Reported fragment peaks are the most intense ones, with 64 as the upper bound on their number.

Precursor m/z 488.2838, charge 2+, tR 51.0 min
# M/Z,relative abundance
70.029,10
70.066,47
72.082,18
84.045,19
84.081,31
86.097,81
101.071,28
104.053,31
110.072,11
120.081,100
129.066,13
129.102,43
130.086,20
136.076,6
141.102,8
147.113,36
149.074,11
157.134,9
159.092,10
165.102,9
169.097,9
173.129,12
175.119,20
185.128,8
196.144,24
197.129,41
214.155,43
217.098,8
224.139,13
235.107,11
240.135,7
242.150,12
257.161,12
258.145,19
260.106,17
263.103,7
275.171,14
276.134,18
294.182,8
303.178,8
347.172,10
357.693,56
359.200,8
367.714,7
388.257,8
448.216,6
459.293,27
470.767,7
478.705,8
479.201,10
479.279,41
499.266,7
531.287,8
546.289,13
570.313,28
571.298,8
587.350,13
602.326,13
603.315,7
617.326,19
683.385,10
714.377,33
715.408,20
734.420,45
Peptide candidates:
1. QIFQALQK 99%
Precursor error: -1.9 ppm | Share of listed intensity explained: 55% | Backbone bonds with an ion: 6 of 7 | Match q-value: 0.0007 | Observed mass: 974.553 Da | Stretches of unproven order: Q1-I2
Assignments: 120.081 imm(F) | 86.097 imm(L/I) | 734.420 y6 | 129.102 y1-H2O | 214.155 a2 | 479.279 precursor-H2O^2 | 147.113 y1 | 84.081 imm(K-NH3) | 101.071 a1 | 459.293 y4 | 130.086 y1-NH3 | 84.045 imm(Q-NH3) | 258.145 y2-NH3 | 276.134 internal-FQ | 275.171 y2 | 587.350 y5 | 224.139 b2-H2O | 242.150 b2 | 257.161 y2-H2O | 347.172 internal-FQA | 683.385 b6-H2O | 157.134 internal-AL-CO | 294.182 y5^2 | 388.257 y3 | 185.128 internal-AL | 359.200 y6-NH3^2 | 499.266 b4-H2O | 367.714 y6^2
Probable co-eluting peptide: MQLALDAGR (2+), giving 175.119 y1 | 260.106 b2 | 303.178 y3 | 531.287 y5 | 602.326 y6 | 715.408 y7

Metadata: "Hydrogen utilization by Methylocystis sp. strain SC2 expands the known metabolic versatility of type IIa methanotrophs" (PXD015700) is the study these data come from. Species sampled: Methylocystis hydrogenophila. The sample: strain: SC2; material: cells. Enzyme used for proteolysis: trypsin. Instrument: Q Exactive.